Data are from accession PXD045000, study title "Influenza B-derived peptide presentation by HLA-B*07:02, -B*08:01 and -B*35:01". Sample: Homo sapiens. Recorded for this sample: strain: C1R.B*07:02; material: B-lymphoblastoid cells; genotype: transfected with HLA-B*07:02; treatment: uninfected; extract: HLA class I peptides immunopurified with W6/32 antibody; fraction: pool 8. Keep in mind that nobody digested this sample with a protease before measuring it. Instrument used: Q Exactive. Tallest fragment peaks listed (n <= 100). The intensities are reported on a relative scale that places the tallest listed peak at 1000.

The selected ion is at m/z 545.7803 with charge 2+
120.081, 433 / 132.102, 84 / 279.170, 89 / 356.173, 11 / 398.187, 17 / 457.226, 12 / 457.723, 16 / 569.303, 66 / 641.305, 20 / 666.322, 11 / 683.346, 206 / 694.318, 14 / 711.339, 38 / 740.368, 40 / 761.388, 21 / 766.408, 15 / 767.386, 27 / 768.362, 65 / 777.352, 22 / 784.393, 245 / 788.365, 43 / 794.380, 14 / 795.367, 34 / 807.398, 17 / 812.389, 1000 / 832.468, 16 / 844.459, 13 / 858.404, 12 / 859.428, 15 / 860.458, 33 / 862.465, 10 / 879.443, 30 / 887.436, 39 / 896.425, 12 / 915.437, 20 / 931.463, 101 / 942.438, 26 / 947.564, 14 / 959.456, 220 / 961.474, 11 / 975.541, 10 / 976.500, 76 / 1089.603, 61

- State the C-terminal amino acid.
  Leucine or isoleucine, L/I.

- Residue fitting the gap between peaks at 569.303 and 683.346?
  The difference is 114.043, which corresponds to asparagine (N), residue mass 114.043.

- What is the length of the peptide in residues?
  Residues: 9.

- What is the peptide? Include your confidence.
  * TPRVDNEFL [high, 99%]

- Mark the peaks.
  b7 (812.389), imm. F (120.081), a7 (784.393), b8 (959.456), b6 (683.346), a8 (931.463), y2 (279.170), y1 (132.102), b5 (569.303), internal PRVDNE (711.339), b7-NH3 (795.367), b8-NH3 (942.438), b7-NH3(2+) (398.187), b7-H2O (794.380), b6-NH3 (666.322)

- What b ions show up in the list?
  b5, b6, b7 and b8.

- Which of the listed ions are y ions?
  y1 and y2.